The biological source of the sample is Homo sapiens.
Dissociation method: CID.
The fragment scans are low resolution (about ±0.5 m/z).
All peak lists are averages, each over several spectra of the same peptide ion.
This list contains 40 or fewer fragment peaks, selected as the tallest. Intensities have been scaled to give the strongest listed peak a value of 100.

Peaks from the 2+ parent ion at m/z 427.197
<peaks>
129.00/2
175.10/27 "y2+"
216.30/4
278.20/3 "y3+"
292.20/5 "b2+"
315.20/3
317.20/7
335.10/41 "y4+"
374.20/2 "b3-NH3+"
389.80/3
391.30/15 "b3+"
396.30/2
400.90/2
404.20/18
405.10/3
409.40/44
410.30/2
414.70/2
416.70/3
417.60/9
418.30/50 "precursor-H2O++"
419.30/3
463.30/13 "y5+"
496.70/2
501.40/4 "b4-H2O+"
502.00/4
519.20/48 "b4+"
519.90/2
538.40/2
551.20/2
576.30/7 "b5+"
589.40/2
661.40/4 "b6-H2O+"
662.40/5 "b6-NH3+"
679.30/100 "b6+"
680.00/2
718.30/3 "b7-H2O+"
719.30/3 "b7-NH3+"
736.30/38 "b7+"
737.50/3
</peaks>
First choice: QYVQGCGV - confident
Share of listed intensity explained: 74% | Backbone bonds with an ion: 6 of 7 | Source protein: Lysozyme C (LYZ, P61626) | Residues: 141-148